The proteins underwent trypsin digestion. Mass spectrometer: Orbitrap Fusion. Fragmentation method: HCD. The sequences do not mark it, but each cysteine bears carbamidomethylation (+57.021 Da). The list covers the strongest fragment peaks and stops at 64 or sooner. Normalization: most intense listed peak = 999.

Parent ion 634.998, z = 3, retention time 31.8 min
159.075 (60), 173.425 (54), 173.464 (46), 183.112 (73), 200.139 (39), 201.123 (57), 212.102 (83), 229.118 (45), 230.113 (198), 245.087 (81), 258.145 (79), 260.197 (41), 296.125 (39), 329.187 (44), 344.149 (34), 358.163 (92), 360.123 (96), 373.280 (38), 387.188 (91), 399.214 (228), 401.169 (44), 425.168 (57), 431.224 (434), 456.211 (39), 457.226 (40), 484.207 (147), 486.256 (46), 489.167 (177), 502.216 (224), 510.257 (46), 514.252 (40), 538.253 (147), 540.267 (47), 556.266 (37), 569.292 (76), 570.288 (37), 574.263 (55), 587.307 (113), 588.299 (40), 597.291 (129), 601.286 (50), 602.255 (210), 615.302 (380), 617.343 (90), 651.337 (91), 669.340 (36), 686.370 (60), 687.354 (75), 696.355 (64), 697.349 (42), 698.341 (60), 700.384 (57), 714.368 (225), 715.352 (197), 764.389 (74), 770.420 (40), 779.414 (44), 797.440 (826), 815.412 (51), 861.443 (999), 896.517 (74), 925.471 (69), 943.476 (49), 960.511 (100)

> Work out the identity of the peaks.
260.197 (y2); 373.280 (y3); 617.343 (y5); 764.389 (y6); 861.443 (y7); 431.224 (y7^2+); 960.511 (y8); 159.075 (b2); 258.145 (b3); 387.188 (b4); 502.216 (b5); 615.302 (b6); 714.368 (b7); 815.412 (b8); 943.476 (b9); 700.384 (y6-64); 797.440 (y7-64); 484.207 (b5-18); 597.291 (b6-18); 696.355 (b7-18); 925.471 (b9-18); 587.307 (a6); 686.370 (a7); 183.112 (VT-18 internal); 201.123 (VT internal); 212.102 (TQ-18 internal); 229.118 (VE internal); 230.113 (TQ internal); 344.149 (VED internal); 358.163 (EDI internal); 360.123 (PM[Oxidation]D internal); 401.169 (GVED internal); 489.167 (PM[Oxidation]DE internal); 602.255 (PM[Oxidation]DEL internal)

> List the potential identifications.
TGVEDIVTQVPM[Oxidation]DELIK
Reliability: 99%
Also possible: none close

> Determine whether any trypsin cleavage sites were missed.
None present.

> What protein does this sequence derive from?
4-phosphoerythronate dehydrogenase (pdxB, D5RE86), residues 183 to 199.

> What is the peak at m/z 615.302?
m/z 615.302 = b6; the first 6 residues (TGVEDI), charge 1+.